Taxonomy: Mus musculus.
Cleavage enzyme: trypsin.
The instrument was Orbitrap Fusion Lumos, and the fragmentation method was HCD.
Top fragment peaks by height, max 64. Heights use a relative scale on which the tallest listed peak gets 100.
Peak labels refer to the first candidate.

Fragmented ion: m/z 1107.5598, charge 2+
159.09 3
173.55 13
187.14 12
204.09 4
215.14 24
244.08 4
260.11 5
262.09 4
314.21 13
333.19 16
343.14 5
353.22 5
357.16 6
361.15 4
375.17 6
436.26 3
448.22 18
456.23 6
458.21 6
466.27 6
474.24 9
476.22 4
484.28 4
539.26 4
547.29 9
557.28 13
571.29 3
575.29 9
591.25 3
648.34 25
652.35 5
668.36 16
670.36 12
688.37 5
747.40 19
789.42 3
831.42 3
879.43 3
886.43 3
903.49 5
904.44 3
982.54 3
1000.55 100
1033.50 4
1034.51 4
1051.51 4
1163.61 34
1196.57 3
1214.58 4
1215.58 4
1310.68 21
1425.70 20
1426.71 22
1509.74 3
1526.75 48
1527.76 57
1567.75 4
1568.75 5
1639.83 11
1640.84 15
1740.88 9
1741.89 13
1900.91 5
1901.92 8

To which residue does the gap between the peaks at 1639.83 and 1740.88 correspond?
Subtraction gives 101.05, which matches the residue mass of threonine (T) (101.05).

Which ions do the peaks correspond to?
159.09 Imm-W, 187.14 a2+, 215.14 b2+, 244.08 internal C[+57.0215]T-H2O, 260.11 internal VC[+57.0215], 262.09 internal C[+57.0215]T, 314.21 b3+, 333.19 y2+, 343.14 internal VC[+57.0215]T-H2O, 353.22 internal PGVV, 357.16 internal C[+57.0215]TI-H2O, 361.15 internal VC[+57.0215]T, 375.17 internal C[+57.0215]TI, 448.22 y3+, 456.23 b4-H2O+, 474.24 b4+, 476.22 internal C[+57.0215]TIT, 547.29 y4+, 557.28 b5-H2O+, 575.29 b5+, 648.34 y5+, 670.36 b6-H2O+, 688.37 b6+, 747.40 y6+, 789.42 b7+, 886.43 b8-H2O+, 903.49 y8+, 904.44 b8+, 982.54 y9-H2O+, 1000.55 y9+, 1033.50 b9-H2O+, 1034.51 b9-H2O+ 13C, 1051.51 b9+, 1163.61 y10+, 1196.57 b10-H2O+, 1214.58 b10+, 1215.58 b10+ 13C, 1310.68 y11+, 1425.70 y12+, 1426.71 y12+ 13C, 1526.75 y13+, 1527.76 y13+ 13C, 1639.83 y14+, 1640.84 y14+ 13C, 1740.88 y15+, 1741.89 y15+ 13C, 1900.91 y16+, 1901.92 y16+ 13C

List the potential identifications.
TLVC[+57.0215]TITDFYPGVVTVDWK
ID confidence: 99%
Also possible: n/a

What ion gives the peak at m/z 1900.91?
That peak, m/z 1900.91, is y16+: the last 16 residues (CTITDFYPGVVTVDWK), charge 1+.

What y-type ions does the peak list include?
y2, y3, y4, y5, y6, y8, y9, y10, y11, y12, y13, y14, y15 and y16.

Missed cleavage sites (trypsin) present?
Missed sites: 0.

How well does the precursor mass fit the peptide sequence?
Calculation gives m/z 1107.5612, hence an error of -1.3 ppm.